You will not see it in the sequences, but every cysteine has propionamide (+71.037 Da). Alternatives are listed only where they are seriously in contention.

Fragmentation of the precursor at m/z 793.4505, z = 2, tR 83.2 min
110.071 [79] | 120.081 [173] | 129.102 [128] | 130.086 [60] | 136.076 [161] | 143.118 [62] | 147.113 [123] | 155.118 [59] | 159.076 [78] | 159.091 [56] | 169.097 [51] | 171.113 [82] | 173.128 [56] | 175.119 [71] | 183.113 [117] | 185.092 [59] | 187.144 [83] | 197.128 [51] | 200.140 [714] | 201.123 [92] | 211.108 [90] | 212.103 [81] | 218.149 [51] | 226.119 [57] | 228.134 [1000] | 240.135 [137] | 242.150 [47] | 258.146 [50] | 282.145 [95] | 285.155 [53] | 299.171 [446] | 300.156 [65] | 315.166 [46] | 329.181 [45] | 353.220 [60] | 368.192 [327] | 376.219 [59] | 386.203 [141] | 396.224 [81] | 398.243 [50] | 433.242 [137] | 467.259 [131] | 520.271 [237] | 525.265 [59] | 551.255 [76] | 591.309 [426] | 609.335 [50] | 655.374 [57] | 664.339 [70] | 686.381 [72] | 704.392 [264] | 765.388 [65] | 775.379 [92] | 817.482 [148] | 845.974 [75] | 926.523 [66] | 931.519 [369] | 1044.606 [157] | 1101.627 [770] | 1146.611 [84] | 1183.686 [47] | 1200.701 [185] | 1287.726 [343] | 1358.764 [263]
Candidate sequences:
1) NLASVGLNLIASGGTAK [almost certain]
Mods: none
Calculated monoisotopic mass: 1584.8835 Da
Error: +1.8 ppm
Explained intensity: 79%
Bonds covered: 14 of 16
Source protein: Bifunctional purine biosynthesis protein ATIC (ATIC, Q0VCK0)
Residues the ladder does not order: N1-L2, G14-T15
Peak assignments:
110.071 [79] n/a | 120.081 [173] n/a | 129.102 [128] y1-18 | 130.086 [60] y1-17 | 136.076 [161] n/a | 143.118 [62] int. GL-28 | 147.113 [123] y1 | 155.118 [59] n/a | 159.076 [78] int. AS | 159.091 [56] n/a | 169.097 [51] n/a | 171.113 [82] int. GL | 173.128 [56] n/a | 175.119 [71] n/a | 183.113 [117] n/a | 185.092 [59] n/a | 187.144 [83] n/a | 197.128 [51] n/a | 200.140 [714] a2 | 201.123 [92] y2-17 | 211.108 [90] b2-17 | 212.103 [81] n/a | 218.149 [51] y2 | 226.119 [57] n/a | 228.134 [1000] b2 | 240.135 [137] int. ASV-18 | 242.150 [47] n/a | 258.146 [50] int. ASV | 282.145 [95] b3-17 | 285.155 [53] int. GLN | 299.171 [446] b3 | 300.156 [65] n/a | 315.166 [46] int. ASVG | 329.181 [45] int. IASG | 353.220 [60] n/a | 368.192 [327] b4-18 | 376.219 [59] y4 | 386.203 [141] b4 | 396.224 [81] n/a | 398.243 [50] int. GLNL | 433.242 [137] y5 | 467.259 [131] b5-18 | 520.271 [237] y6 | 525.265 [59] b6-17 | 551.255 [76] n/a | 591.309 [426] y7 | 609.335 [50] n/a | 655.374 [57] b7 | 664.339 [70] n/a | 686.381 [72] y8-18 | 704.392 [264] y8 | 765.388 [65] n/a | 775.379 [92] n/a | 817.482 [148] y9 | 845.974 [75] n/a | 926.523 [66] n/a | 931.519 [369] y10 | 1044.606 [157] y11 | 1101.627 [770] y12 | 1146.611 [84] n/a | 1183.686 [47] n/a | 1200.701 [185] y13 | 1287.726 [343] y14 | 1358.764 [263] y15

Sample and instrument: The sample was taken from Bos taurus. Enzyme used for proteolysis: trypsin. Analysis was carried out on Q Exactive HF.